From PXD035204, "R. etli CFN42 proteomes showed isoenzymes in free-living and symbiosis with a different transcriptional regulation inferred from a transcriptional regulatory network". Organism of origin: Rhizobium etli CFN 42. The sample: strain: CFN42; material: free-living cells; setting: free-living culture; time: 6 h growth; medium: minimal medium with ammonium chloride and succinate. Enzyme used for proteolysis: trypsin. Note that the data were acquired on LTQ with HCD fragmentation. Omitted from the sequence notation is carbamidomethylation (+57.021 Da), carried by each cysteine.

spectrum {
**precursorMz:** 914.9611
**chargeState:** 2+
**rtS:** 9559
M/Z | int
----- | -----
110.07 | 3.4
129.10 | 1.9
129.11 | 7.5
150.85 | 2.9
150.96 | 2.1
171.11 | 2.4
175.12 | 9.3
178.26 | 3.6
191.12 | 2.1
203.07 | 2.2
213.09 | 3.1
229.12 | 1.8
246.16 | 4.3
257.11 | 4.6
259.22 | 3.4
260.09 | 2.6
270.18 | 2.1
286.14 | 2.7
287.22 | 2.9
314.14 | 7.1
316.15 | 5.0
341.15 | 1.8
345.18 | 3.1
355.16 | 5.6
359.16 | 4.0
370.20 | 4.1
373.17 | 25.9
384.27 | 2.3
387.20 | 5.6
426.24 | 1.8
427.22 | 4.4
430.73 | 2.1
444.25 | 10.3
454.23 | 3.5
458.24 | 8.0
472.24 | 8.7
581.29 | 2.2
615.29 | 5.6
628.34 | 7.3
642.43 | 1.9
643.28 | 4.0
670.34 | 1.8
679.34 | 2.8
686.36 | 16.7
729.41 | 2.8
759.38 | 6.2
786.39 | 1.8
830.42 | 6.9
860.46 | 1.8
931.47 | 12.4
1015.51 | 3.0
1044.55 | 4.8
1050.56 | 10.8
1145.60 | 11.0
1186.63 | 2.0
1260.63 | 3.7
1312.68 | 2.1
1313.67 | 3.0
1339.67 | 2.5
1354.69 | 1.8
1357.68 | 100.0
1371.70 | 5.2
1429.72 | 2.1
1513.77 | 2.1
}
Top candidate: SDLGVPDTLTAMGIAPDR (confidence 99%)
Elemental formula: C77H129N21O28S
Monoisotopic mass: 1827.9037 Da
Precursor mass error: +2.2 ppm
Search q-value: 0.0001
From protein: Alcohol dehydrogenase 2 (RHE_CH02884, Q2K684)
Location: 368-385
Species: Rhizobium etli
Assigned peaks: 175.12 y1, 387.20 y3, 458.24 y4, 628.34 y6, 759.38 y7, 830.42 y8, 931.47 y9, 1044.55 y10, 1145.60 y11, 1260.63 y12, 1357.68 y13, 679.34 y13^2+, 1513.77 y15, 203.07 b2, 316.15 b3, 373.17 b4, 472.24 b5, 1339.67 y13-H2O, 670.34 y13-H2O^2+, 355.16 b4-H2O, 454.23 b5-H2O, 345.18 a4, 444.25 a5, 171.11 int LG, 213.09 int PD, 229.12 int DL, 270.18 int LGV, 286.14 int DLG, 314.14 int PDT, 427.22 int PDTL